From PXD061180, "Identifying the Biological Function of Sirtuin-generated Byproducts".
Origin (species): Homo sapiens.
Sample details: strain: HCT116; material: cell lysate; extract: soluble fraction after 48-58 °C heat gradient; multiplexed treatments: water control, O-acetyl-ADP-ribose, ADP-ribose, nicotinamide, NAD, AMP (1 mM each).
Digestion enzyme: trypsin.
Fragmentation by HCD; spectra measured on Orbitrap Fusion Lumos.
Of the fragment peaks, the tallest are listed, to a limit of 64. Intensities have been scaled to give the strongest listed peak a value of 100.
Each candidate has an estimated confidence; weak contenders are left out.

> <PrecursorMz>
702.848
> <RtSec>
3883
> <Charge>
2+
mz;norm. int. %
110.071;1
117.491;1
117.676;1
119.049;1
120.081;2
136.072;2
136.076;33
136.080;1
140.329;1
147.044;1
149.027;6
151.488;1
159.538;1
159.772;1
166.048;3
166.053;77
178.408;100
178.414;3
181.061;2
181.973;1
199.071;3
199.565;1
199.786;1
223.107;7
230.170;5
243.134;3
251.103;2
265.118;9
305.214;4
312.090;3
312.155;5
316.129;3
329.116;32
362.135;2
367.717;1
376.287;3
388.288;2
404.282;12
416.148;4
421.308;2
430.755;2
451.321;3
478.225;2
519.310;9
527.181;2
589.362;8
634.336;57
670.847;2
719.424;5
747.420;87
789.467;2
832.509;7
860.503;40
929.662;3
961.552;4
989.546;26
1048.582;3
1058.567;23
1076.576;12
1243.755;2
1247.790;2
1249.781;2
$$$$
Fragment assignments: 166.053: y1; 329.116: y2; 416.148: y3; 404.282: b1; 519.310: b2; 634.336: b3; 747.420: b4; 860.503: b5; 989.546: b6; 1076.576: b7; 265.118: y2-CH4SO; 527.181: y4-H2O; 1058.567: b7-H2O; 376.287: a1; 719.424: a4; 832.509: a5; 961.552: a6; 1048.582: a7; 670.847: precursor-CH4SO²⁺; 223.107: int SY-CO; 243.134: int LE; 251.103: int SY; 136.076: immonium Y; 305.214: intact tag
Rank 1: (+304.21)-VDDLLESYM(+15.99) - very strong
Elemental formula: C55[13C]7H98N10[15N]2O22S | Residues whose order the peaks leave open: none